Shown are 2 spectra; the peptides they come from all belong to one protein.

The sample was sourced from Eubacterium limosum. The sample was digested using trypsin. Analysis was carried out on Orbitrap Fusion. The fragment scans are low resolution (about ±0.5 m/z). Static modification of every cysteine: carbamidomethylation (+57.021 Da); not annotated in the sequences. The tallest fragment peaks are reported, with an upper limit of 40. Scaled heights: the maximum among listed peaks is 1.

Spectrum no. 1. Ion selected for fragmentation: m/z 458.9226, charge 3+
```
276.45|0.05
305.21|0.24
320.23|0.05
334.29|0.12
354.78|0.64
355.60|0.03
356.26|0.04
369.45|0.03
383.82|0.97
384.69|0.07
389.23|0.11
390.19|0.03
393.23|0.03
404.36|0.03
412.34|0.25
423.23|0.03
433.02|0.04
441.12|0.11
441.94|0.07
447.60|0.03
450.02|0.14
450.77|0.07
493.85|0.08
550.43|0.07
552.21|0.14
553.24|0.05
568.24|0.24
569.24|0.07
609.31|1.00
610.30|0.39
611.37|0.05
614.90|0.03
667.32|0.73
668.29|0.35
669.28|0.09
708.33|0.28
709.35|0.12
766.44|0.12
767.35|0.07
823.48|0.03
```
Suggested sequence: LPIDEVVGYIEK (very high)
Peak labels: y3 = 389.23; y4 = 552.21; y5 = 609.31; y5++ = 305.21; y6 = 708.33; y6++ = 354.78; y7++ = 404.36; b5 = 568.24; b6 = 667.32; b6++ = 334.29; b7 = 766.44; b7++ = 383.82; b8 = 823.48; b8++ = 412.34; b9++ = 493.85; b11++ = 614.90; y3 M+1 = 390.19; y4 M+1 = 553.24; b5 M+1 = 569.24; y5 M+1 = 610.30; b6 M+1 = 668.29; y6 M+1 = 709.35; b7 M+1 = 767.35

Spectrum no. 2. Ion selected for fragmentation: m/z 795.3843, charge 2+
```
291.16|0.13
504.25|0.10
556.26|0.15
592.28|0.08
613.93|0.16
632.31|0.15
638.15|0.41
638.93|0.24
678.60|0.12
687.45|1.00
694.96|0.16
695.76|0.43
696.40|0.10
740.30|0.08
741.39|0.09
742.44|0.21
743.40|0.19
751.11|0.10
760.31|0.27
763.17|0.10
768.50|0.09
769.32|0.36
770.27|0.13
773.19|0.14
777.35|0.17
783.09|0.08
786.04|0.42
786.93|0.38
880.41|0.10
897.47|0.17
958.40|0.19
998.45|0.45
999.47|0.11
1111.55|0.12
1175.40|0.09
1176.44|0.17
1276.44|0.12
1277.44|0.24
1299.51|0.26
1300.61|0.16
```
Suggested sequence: TDFDLTQHQNVSGK (very high)
Peak labels: y3 = 291.16; y5 = 504.25; y6 = 632.31; y7 = 769.32; y8 = 897.47; y9 = 998.45; y10 = 1111.55; y10++ = 556.26; y11++ = 613.93; y12++ = 687.45; b5 = 592.28; b8 = 958.40; b11 = 1299.51; y8-NH3 = 880.41; prec-H2O++ = 786.04; y7 M+1 = 770.27; y9 M+1 = 999.47; b11 M+1 = 1300.61

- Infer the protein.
  Glycine--tRNA ligase (glyQS, A0AAC9QTM0).

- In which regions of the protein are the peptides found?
  TDFDLTQHQNVSGK (297-310), LPIDEVVGYIEK (446-457).

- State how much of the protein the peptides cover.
  Sequence coverage: 26/461 residues, 6%.